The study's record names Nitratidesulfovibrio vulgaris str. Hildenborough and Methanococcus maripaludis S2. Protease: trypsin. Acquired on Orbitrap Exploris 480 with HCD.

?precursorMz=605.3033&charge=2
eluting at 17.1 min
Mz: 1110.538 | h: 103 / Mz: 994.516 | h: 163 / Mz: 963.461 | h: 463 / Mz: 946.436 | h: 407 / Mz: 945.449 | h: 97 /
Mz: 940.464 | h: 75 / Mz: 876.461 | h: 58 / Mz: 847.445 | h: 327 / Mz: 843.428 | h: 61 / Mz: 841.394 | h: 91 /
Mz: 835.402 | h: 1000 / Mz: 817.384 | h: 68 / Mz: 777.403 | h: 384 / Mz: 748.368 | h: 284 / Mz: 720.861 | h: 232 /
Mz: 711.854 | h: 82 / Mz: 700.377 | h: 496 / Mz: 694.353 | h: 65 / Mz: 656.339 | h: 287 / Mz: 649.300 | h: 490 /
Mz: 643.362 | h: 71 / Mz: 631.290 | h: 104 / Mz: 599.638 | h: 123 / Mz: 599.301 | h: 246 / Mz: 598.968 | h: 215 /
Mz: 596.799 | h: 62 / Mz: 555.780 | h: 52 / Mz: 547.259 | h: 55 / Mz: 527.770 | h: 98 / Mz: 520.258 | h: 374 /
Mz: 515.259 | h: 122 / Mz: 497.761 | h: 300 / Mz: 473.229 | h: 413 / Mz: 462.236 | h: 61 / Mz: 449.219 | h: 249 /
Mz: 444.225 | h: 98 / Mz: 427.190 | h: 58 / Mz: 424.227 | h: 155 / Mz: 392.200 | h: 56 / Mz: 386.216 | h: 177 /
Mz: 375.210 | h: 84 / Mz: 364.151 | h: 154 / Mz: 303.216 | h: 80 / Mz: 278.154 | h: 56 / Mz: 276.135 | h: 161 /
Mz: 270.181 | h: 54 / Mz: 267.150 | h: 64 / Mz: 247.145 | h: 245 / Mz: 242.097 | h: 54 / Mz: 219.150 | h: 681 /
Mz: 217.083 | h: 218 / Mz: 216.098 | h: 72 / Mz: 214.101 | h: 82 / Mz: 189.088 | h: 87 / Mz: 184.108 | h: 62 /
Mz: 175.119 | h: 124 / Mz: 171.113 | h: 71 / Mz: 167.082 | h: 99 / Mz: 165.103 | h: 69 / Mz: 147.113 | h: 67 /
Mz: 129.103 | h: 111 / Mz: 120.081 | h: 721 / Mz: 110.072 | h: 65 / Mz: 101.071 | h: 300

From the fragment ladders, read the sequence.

The 2+ precursor ion, m/z 605.3033, has neutral mass 1208.592 Da.

From a start of water plus a proton (19.018), the y ions read from the C-terminal end:
y1 147.113: +128.095 = K
y2 278.154: +131.041 = M
y3 392.200: +114.046 = N
y4 449.219: +57.019 = G
y5 520.258: +71.039 = A
y6 649.300: +129.042 = E
y7 748.368: +99.068 = V
y8 835.402: +87.034 = S
y9 963.461: +128.059 = Q
y10 1110.538: +147.077 = F
Intact peptide (MH+) less the final y ion: 99.06 = V

b ions: N-terminus first, starting mass one proton (1.007):
b2 247.145: +246.138 = a mass that would fit F + V
b4 462.236: +215.091 = a mass that would fit N + T, or Q + S

It matches VFQSVEAGNMK, which is 1208.586 Da by calculation.

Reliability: 99%
Peaks accounted for:
835.40 y8+
120.08 F immonium
219.15 a2+
649.30 y6+
963.46 y9+
473.23 y9-H2O++
946.44 y9-NH3+
520.26 y5+
101.07 Q immonium
748.37 y7+
449.22 y4+
247.15 b2+
276.14 FQ internal
129.10 y1-H2O+
631.29 y6-H2O+
1110.54 y10+
444.23 b4-H2O+
945.45 y9-H2O+
216.10 QS internal
817.38 y8-H2O+
147.11 y1+
462.24 b4+
392.20 y3+
278.15 y2+
547.26 y10-NH3++